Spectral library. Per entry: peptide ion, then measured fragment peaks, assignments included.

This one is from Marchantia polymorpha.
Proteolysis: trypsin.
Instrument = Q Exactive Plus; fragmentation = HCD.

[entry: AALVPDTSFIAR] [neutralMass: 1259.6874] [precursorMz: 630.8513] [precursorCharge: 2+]
Peak m/z   Rel. Int.  Annotation
100.719    6
100.830    1
115.086    2          a2
120.081    2          F immonium
129.102    2
136.075    2
143.081    7          b2
143.118    1
147.112    2
167.081    1
171.112    1
175.119    4          y1
184.108    1
185.092    1          int PD-CO
185.164    7          int LV-CO
197.128    1          int VP
211.144    12
212.102    12
213.086    3          int PD
213.159    2          int LV
228.170    1          a3
242.149    1
256.165    64         b3
260.087    1
284.196    1          int ALV
310.212    1          int LVP
311.170    4
314.133    1          int PDT
327.238    10         a4
355.233    7          b4
380.192    1
444.730    3          y8-H2O^2
453.736    15         y8^2
503.271    2          y9^2
506.310    1          y4
549.281    2
593.344    2          y5
664.307    3
694.387    14         y6
763.375    6
790.449    1
809.415    4          y7
862.443    3
888.452    1          y8-H2O
889.440    2          y8-NH3
906.465    100        y8
949.475    7
1005.534   7          y9
1048.543   3
1118.616   1          y10
1162.583   2
How sure: very strong, 99%

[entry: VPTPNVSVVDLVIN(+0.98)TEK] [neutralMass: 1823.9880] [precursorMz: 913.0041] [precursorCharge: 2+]
Peak m/z   Rel. Int.  Annotation
101.071    15
101.444    21
120.081    34
129.102    34         y1-H2O
130.086    16         y1-NH3
136.075    56
143.118    17
147.112    31         y1
169.097    20
169.133    32         a2
171.112    16         int PT-CO
175.119    24
183.149    26
197.127    63         b2
199.108    26         int PT
211.143    17
212.103    53         int PN
230.077    33
249.160    15
254.150    17
276.154    16         y2
277.153    17
295.140    17
298.174    64         b3
301.113    15
311.170    44         int PNV
377.202    38         y3
398.203    15         int PNVS
410.202    18         int PTPN
491.243    19
492.234    26         y4
530.306    25
601.339    25
605.314    21         y5
608.343    18         b6
658.359    53
755.906    16         y14-NH3^2
757.430    34
764.419    100        y14^2
805.935    42         y15-H2O^2
814.942    54         y15^2
863.464    53         y16^2
880.966    34
903.994    32         precursor-H2O^2
932.498    19         y8
991.533    19
1008.534   18         b10
1030.576   20
1031.557   45         y9
1068.049   19
1121.605   23         b11
1130.624   31         y10
1200.595   15
1201.609   18
1216.678   23
1217.671   74         y11
1218.632   20
1265.571   20
1296.584   14
1316.732   35         y12
1465.655   20
1526.816   14
1527.815   65         y14
1813.615   14
How sure: strong, 95%